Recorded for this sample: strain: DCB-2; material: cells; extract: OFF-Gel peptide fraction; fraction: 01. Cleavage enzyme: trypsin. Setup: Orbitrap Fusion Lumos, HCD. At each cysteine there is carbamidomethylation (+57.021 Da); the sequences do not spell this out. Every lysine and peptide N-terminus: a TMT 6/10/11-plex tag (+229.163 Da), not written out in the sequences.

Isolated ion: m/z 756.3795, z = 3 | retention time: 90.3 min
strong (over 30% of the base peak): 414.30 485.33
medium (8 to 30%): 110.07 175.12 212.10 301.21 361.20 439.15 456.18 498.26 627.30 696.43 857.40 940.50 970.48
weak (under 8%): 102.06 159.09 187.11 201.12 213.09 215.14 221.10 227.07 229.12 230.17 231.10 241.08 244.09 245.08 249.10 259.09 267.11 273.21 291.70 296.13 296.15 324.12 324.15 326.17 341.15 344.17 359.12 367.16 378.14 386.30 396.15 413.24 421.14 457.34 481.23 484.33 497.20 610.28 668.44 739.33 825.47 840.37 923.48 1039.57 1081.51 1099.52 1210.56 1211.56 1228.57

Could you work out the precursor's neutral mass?
2266.117 Da, calculated as (m/z − 1.00728) × 3.

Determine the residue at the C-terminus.
Arginine, symbol R.

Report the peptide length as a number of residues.
17 residues in total.

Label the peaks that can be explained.
175.12	y(1) +R
361.20	y(2) +W
498.26	y(3) +H
627.30	y(4) +E
857.40	y(6) +TE
970.48	y(7) +L
1099.52	y(8) +E
1228.57	y(9) +E
301.21	b(1) +A
414.30	b(2) +L
485.33	b(3) +A
696.43	b(5) +PN
825.47	b(6) +E
940.50	b(7) +D
1039.57	b(8) +V
344.17	y(2)-NH3
481.23	y(3)-NH3
610.28	y(4)-NH3
840.37	y(6)-NH3
1081.51	y(8)-H2O
1210.56	y(9)-H2O
923.48	b(7)-NH3
273.21	a(1)
386.30	a(2)
457.34	a(3)
668.44	a(5)
201.12	int. VE-CO
212.10	int. PN
213.09	int. TE-H2O
215.14	int. LT
227.07	int. ED-H2O
229.12	int. VE
231.10	int. TE
241.08	int. EE-H2O
244.09	int. NE
245.08	int. ED
249.10	int. EH-H2O
259.09	int. EE
267.11	int. EH
296.15	int. HW-CO
324.15	int. HW
341.15	int. PNE
359.12	int. NED
378.14	int. EEH-H2O
396.15	int. EEH
456.18	int. PNED
497.20	int. TEEH
102.06	Imm-E
110.07	Imm-H
159.09	Imm-W
230.17	tag ion
1211.56	y(9)-H2O isotope

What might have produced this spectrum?
ALAPNEDVEELTEEHWR
Conf.: 99%